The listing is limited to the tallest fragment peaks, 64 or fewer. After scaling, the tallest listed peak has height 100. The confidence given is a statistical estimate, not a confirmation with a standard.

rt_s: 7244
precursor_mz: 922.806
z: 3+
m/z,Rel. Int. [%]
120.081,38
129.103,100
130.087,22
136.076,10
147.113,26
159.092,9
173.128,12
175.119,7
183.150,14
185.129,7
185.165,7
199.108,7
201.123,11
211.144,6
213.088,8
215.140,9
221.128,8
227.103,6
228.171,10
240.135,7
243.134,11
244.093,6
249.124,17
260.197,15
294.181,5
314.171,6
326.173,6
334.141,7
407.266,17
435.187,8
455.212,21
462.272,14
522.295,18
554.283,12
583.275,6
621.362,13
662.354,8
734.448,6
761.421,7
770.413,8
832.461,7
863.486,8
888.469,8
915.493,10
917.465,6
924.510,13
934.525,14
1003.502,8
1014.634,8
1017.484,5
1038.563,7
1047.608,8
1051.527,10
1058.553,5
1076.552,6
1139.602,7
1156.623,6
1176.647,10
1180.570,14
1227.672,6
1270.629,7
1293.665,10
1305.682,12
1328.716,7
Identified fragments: 147.113 y1 +K | 260.197 y2 +L | 407.266 y3 +F | 522.295 y4 +D | 621.362 y5 +V | 734.448 y6 +I | 863.486 y7 +E | 934.525 y8 +A | 1047.608 y9 +L | 1176.647 y10 +E | 1305.682 y11 +E | 1003.502 y18²⁺ | 228.171 b2 +KV | 662.354 b6 | 761.421 b7 +V | 832.461 b8 +A | 1180.570 b22²⁺ | 129.103 y1-H2O | 130.087 y1-NH3 | 211.144 b2-NH3 | 244.093 GAD internal | 314.171 ELA internal | 334.141 FAD internal | 435.187 TFAD internal | 120.081 immonium F
Candidates, best first:
1. KVTFADVAGADEEKEELAEIVDFLK (near certain)
Modified residues: none | Theoretical neutral mass: 2765.4011 Da | Intensity explained: 53% | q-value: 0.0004 | Neutral mass: 2765.396 Da

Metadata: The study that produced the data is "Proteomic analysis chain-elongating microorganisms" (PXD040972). The proteins were cleaved with trypsin. How were the spectra acquired? On Q Exactive, using HCD.